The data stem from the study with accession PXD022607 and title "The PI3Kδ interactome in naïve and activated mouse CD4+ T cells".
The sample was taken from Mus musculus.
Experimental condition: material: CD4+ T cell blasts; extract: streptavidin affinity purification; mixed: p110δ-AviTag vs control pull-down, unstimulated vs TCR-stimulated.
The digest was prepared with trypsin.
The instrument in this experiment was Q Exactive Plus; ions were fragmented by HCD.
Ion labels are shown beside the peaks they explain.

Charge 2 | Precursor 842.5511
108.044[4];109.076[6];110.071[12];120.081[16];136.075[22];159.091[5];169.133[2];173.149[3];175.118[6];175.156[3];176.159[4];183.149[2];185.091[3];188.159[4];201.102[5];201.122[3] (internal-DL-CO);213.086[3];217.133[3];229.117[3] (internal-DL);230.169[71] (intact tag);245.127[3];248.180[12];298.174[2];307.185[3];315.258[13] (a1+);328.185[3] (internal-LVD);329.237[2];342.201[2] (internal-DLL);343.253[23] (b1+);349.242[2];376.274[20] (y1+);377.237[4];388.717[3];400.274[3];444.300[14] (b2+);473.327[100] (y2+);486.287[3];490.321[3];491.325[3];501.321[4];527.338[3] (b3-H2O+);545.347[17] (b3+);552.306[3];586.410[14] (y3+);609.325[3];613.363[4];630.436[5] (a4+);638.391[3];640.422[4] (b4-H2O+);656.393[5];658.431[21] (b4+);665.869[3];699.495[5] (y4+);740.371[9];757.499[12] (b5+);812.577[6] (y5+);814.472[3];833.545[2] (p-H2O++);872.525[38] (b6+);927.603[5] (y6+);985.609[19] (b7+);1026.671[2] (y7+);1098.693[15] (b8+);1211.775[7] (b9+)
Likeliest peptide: [TMT6plex]-LTTLVDLLLPK[TMT6plex]
ID confidence: 0.99
Mods: a TMT 6/10/11-plex tag on the N-terminus and a TMT 6/10/11-plex tag on K11
Monoisotopic mass: 1683.0952 Da
Mass error: -4.5 ppm
Intensity explained: 70%
Backbone bonds with an ion: 10 of 10
From protein: Signal transducer and activator of transcription 2 (Stat2, Q9WVL2)